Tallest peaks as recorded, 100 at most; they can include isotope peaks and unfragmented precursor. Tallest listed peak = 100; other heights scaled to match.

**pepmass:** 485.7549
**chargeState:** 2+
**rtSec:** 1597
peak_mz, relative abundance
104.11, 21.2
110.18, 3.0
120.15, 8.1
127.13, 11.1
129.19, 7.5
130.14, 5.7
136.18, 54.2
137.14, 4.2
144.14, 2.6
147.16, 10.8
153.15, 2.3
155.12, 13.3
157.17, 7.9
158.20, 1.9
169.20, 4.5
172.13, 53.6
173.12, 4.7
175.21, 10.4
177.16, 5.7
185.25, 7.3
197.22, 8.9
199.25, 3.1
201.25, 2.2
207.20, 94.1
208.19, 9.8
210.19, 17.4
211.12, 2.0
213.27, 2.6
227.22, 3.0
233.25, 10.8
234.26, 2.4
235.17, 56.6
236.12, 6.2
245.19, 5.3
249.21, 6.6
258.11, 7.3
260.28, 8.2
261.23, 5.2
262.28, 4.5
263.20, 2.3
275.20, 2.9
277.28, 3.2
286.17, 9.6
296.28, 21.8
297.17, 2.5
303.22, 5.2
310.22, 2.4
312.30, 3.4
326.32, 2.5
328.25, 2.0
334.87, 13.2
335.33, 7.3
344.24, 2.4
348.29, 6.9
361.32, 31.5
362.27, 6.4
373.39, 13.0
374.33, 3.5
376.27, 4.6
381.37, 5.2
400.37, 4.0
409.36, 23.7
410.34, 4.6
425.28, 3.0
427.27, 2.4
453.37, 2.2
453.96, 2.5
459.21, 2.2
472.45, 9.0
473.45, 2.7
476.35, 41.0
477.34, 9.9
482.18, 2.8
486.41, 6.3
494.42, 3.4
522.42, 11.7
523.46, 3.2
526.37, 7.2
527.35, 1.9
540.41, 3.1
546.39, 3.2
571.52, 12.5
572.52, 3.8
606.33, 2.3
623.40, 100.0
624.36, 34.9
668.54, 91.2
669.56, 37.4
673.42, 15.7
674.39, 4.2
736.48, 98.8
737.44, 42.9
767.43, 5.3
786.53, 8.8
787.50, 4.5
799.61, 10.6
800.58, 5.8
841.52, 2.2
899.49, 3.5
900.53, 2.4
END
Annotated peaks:
| m/z | ion |
|---|---|
| 175.21 | y1 +R |
| 361.32 | y3 +VS |
| 476.35 | y4 +D |
| 623.40 | y5 +F |
| 736.48 | y6 +L |
| 899.49 | y7 +Y |
| 235.17 | b2 +AY |
| 348.29 | b3 +L |
| 157.17 | y1-H2O |
| 245.19 | y2-NH3 |
| 344.24 | y3-NH3 |
| 606.33 | y5-NH3 |
| 207.20 | a2 |
| 120.15 | imm(F) |
| 136.18 | imm(Y) |
| 362.27 | y3 iso1 |
| 624.36 | y5 iso1 |
| 737.44 | y6 iso1 |
| 900.53 | y7 iso1 |
Proposed sequence: AYLFDVSR [99%]
Calculated mass: 969.4920 Da | Bond coverage: 6 of 7 | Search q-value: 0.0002 | Taxon: Nitrosopumilus maritimus | Residues the ladder does not order: V6-S7

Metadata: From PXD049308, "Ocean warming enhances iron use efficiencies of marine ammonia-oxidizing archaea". The sample under study is from Nitrosopumilus maritimus SCM1. Experimental condition: strain: SCM1; material: whole cells; medium: trace metal clean medium with 1 mM ammonia. The peptides come from proteins digested with trypsin. Recorded on Orbitrap Fusion. MS2 resolution: low (0.5 m/z tolerance).